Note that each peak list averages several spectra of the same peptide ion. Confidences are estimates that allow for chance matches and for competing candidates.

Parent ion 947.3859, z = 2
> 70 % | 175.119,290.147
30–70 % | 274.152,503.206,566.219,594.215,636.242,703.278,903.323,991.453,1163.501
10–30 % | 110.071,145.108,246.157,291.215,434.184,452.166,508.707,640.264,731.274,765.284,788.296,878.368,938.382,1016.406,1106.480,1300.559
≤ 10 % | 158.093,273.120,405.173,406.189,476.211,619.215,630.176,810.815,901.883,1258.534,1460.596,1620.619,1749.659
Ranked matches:
#1 (itraq4)-EC(cam)C(cam)HGDLLEC(cam)ADDR, probability 99%
Modified residues: an iTRAQ 4-plex tag on the N-terminus, carbamidomethylation on C2, carbamidomethylation on C3 and carbamidomethylation on C10; Backbone bonds with an ion: 13 of 13; Residues whose order the peaks leave open: none
What each peak is: {"y2+": 290.147, "y1+": 175.119, "b6+": 903.323, "y8+": 991.453, "y10+": 1163.501, "y5+": 636.242, "a4+": 703.278, "b3+": 594.215, "a3+": 566.219, "b1+": 274.152, "y11+": 1300.559, "b2+": 434.184, "b4+": 731.274, "y6+": 765.284, "tag ion": 145.108, "y7+": 878.368, "b7+": 1016.406, "a1+": 246.157, "Imm-H": 110.071, "y9+": 1106.480, "p-H2O++": 938.382, "b7++": 508.707, "b5+": 788.296, "y2-NH3+": 273.120, "a2+": 406.189, "b9+": 1258.534, "y1-NH3+": 158.093, "y12+": 1460.596, "y4+": 476.211, "y13++": 810.815, "y5-NH3+": 619.215, "y13+": 1620.619, "y3+": 405.173}

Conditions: The biological material was derived from Plasmodium falciparum. Peptide fragmentation: HCD.